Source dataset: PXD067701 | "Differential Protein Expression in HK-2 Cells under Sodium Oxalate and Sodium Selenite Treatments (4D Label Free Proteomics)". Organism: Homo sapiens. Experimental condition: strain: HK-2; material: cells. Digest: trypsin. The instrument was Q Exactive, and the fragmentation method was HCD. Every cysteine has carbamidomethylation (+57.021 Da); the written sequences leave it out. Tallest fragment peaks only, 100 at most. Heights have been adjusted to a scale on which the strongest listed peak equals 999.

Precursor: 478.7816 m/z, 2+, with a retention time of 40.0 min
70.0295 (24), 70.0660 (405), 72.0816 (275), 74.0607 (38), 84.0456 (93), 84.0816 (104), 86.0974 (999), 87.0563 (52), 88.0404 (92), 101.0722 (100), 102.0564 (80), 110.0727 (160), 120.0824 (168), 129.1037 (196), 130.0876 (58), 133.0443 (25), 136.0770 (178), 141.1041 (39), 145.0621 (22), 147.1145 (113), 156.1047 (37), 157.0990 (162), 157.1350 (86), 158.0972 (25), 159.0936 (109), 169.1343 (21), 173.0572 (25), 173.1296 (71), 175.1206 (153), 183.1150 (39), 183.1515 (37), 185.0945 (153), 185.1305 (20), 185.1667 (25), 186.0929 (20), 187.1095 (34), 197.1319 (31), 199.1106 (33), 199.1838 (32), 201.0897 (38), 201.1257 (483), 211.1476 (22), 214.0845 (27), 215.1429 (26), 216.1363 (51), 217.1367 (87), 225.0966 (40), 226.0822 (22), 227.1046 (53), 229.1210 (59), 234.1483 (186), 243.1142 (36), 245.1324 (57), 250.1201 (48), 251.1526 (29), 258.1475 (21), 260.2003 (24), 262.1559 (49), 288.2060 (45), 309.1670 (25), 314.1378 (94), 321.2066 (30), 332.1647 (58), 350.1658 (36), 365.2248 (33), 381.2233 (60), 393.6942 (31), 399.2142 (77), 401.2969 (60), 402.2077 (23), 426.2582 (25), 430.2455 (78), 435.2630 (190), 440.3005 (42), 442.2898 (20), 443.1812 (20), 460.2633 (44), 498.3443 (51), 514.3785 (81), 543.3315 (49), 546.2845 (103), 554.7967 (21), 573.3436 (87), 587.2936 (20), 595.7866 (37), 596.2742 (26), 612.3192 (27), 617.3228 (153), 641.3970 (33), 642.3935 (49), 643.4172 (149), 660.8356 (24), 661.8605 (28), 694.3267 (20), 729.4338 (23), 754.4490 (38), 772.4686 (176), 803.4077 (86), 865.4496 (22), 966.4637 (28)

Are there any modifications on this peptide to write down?
No, none to report.

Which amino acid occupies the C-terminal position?
R, arginine.

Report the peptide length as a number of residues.
8 amino acid residues.

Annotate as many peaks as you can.
175.12: y1 | 288.21: y2 | 514.38: y4 | 643.42: y5 | 772.47: y6 | 435.26: y7^2 | 185.09: b2 | 314.14: b3 | 443.18: b4 | 754.45: y6-H2O | 426.26: y7-H2O^2 | 157.10: a2 | 70.07: immonium P | 84.05: immonium E-H2O | 86.10: immonium L/I | 102.06: immonium E

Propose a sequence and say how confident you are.
* SPEELLLR	0.99

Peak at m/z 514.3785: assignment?
The peak at m/z 514.3785 is y4: the last 4 residues (LLLR), charge 1+.

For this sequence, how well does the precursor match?
With a calculated m/z of 478.7742, the error comes to +15.5 ppm.

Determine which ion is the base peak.
Peak at m/z 86.0974, assigned immonium L/I: the immonium ion of leucine or isoleucine.